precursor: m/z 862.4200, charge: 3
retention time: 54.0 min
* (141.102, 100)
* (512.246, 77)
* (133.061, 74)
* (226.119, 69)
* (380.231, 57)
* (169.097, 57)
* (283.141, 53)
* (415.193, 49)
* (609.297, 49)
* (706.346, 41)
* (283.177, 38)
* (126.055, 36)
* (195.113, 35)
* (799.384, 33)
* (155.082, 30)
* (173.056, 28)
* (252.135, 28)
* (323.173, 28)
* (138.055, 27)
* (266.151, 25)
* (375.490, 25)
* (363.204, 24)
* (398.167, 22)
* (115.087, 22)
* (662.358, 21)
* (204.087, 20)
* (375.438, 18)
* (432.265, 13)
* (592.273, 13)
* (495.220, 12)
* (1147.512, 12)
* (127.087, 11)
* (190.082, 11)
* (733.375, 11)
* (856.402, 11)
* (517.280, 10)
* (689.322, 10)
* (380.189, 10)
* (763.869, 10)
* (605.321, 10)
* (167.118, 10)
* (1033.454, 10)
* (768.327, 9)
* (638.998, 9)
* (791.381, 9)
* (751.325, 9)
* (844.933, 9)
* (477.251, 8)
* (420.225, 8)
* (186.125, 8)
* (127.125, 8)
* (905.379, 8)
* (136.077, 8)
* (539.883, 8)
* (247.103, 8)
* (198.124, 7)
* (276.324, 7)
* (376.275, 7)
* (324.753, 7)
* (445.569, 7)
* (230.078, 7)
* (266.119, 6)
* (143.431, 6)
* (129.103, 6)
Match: APPGKPQGPPQQEGNNPQGPPPPAGGN
Match confidence: good
Formula: C111H169N35O37
Calculated mass: 2584.2419 Da
Precursor error: -1.4 ppm
Peaks accounted for: 127.087 = int. PG-CO, 133.061 = y1, 141.102 = a2, 155.082 = int. PG, 167.118 = int. PP-CO, 169.097 = b2, 173.056 = y2-NH3, 186.125 = int. GK, 190.082 = y2, 195.113 = int. PP, 198.124 = int. PQ-CO, 226.119 = int. PQ, 230.078 = y3-NH3, 247.103 = y3, 252.135 = int. PPG, 266.151 = b3, 283.141 = int. PQG, 283.177 = int. PGK, 323.173 = b4, 363.204 = int. PPPA, 380.231 = int. PPGK, 398.167 = y5-NH3, 415.193 = y5, 420.225 = int. PPPAG, 495.220 = y6-NH3, 512.246 = y6, 517.280 = int. PPPPAG, 592.273 = y7-NH3, 609.297 = y7, 689.322 = y8-NH3, 706.346 = y8, 799.384 = b16++

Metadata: Sample origin: Homo sapiens. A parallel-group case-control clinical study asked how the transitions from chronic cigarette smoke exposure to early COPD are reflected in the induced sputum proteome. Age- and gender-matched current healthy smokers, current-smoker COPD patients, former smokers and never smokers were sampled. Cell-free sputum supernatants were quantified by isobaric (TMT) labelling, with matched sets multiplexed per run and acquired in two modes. Experimental condition: material: induced sputum supernatant. How were the ions fragmented? By HCD.